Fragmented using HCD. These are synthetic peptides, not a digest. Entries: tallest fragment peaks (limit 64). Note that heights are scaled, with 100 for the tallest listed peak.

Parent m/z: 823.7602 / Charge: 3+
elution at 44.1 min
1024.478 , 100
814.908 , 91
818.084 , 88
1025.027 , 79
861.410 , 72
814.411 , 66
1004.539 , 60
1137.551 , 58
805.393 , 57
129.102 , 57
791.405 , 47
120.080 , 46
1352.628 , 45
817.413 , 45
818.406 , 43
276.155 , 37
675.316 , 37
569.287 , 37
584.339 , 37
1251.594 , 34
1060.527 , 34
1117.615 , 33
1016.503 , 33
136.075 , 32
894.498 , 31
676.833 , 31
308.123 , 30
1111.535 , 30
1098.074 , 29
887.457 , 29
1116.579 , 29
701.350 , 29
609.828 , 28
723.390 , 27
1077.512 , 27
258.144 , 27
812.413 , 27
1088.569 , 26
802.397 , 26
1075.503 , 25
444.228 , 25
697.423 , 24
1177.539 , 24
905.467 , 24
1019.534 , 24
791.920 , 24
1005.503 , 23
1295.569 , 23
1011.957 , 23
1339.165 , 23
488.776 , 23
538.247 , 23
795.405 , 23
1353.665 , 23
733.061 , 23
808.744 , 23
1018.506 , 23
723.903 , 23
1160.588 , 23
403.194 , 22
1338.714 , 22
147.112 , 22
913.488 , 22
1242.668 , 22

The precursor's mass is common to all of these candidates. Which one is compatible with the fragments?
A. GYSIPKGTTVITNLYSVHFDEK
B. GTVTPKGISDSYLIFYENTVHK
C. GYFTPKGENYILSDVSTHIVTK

Candidate A.

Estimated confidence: almost certain
Fragment assignments: y1 147.112, y2 276.155, y4 538.247, y5 675.316, y7 861.410, y8 1024.478, y9 1137.551, y9(2+) 569.287, y10 1251.594, y11 1352.628, y11(2+) 676.833, y18(2+) 1025.027, b3 308.123, b9 905.467, b10 1004.539, b11 1117.615, b14(2+) 723.390, y1-18 129.102, y2-18 258.144, y18-17(2+) 1016.503, y20-17(2+) 1116.579, b4-18 403.194, b9-18 887.457, b9-18(2+) 444.228, b20-18(2+) 1088.569, prec-17(3+) 818.084, PKGTTV internal 584.339, imm. F 120.080, imm. Y 136.075